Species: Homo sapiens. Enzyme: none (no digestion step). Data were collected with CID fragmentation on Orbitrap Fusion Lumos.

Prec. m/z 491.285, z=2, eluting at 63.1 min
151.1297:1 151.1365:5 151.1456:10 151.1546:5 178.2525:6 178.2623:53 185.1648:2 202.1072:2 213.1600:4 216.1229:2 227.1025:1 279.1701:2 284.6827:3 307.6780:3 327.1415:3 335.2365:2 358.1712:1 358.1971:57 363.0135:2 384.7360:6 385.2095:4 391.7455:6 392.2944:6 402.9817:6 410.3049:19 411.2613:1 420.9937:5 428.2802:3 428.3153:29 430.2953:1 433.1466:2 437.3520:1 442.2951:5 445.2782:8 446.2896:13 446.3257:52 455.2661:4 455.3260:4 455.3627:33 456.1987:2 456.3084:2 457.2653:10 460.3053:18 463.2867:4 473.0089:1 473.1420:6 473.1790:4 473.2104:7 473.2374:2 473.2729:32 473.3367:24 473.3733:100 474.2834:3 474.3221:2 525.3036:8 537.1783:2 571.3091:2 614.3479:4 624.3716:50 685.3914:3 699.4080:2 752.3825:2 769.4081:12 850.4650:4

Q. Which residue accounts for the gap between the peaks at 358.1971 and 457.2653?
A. Gap of 99.0682 observed, consistent with residue mass 99.0684 for valine (V).

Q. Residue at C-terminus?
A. L/I = leucine or isoleucine.

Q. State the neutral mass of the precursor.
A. 980.555 Da = 2 × (m/z − 1.00728).

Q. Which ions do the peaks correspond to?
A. 358.20 -> y3; 624.37 -> b6; 769.41 -> y7; 457.27 -> y4; 525.30 -> b5; 213.16 -> b2; 850.47 -> b8; 185.16 -> a2; 571.31 -> y5; 752.38 -> y7-17; 411.26 -> b4

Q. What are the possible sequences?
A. VIPTNVPEL (very strong)

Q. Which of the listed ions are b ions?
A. b2, b4, b5, b6 and b8.

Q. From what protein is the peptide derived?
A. Menin (MEN1, O00255), residues 53 to 61.

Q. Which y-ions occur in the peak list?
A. y3, y4, y5 and y7.